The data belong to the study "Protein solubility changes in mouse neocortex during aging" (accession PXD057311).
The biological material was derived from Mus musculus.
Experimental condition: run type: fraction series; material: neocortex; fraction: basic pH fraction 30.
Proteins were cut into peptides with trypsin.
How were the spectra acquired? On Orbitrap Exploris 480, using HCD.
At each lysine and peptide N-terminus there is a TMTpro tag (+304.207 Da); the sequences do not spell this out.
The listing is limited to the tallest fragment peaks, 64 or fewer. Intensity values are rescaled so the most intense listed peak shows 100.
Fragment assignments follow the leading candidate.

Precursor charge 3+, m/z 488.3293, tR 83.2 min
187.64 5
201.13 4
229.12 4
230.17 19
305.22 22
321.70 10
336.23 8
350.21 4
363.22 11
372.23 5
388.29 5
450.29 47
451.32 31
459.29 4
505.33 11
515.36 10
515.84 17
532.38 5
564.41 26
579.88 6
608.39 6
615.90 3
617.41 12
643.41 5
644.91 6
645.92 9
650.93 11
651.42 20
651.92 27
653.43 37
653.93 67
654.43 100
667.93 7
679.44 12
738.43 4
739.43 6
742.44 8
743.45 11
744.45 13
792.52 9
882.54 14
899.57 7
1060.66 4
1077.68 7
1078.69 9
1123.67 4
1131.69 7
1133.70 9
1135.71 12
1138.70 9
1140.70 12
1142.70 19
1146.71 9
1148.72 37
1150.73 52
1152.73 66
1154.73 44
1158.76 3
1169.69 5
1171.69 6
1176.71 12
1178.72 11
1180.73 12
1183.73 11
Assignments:
whole tag	305.22
b3++	336.23
b5++	450.29
y1+	451.32
b2+	515.36
y2+	564.41
b3-NH3+	654.43
y3+	679.44
y4+	792.52
b5-NH3+	882.54
b5+	899.57
Possible sequences:
1) PLRLDIK (95%)
Modified residues: only the fixed ones
Theoretical neutral mass: 1461.9528 Da
Mass error: +9.0 ppm
Explained intensity: 29%
Bonds covered: 5 of 6
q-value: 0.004
Protein's organism: Mus musculus
Order taken from the database: P1-L2